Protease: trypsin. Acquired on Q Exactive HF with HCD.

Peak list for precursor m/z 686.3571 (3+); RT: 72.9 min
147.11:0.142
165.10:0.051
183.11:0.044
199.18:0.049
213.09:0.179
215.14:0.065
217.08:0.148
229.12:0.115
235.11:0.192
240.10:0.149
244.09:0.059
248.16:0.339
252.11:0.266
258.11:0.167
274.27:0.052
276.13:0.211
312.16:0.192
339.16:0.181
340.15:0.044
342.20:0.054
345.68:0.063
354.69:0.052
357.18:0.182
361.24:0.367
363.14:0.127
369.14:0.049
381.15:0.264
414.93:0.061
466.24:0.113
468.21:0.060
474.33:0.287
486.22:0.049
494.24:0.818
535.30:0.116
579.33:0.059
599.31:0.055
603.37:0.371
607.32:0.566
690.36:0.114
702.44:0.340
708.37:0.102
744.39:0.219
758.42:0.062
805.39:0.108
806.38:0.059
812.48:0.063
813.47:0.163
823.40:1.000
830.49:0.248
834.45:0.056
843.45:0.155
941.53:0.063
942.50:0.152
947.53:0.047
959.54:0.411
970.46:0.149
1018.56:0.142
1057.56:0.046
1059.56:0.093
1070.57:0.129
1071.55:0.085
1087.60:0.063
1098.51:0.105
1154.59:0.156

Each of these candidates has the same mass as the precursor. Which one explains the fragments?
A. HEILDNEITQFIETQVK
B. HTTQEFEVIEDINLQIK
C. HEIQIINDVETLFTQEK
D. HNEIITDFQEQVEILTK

The peptide is HNEIITDFQEQVEILTK (D). Ion types: b and y; matched: 1 for A, 1 for B, 1 for C and 18 for D.

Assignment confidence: 99%
Assigned peaks:
147.11,y1
215.14,int(IT)
217.08,int(TD)
229.12,int(VE)
240.10,int(QE-H2O)
244.09,int(NE)
248.16,y2
252.11,b2
258.11,int(QE)
276.13,int(FQ)
339.16,int(NEI-H2O)
345.68,b6-H2O 2+
354.69,b6 2+
357.18,int(NEI)
361.24,y3
363.14,b3-H2O
381.15,b3
466.24,a4
474.33,y4
486.22,int(EQVE)
494.24,b4
535.30,y9-H2O 2+
579.33,a5
603.37,y5
607.32,b5
690.36,b6-H2O
702.44,y6
708.37,b6
805.39,b7-H2O
806.38,b7-NH3
812.48,y7-H2O
813.47,y7-NH3
823.40,b7
830.49,y7
941.53,y8-H2O
942.50,y8-NH3
959.54,y8
970.46,b8
1070.57,y9-NH3
1087.60,y9
1098.51,b9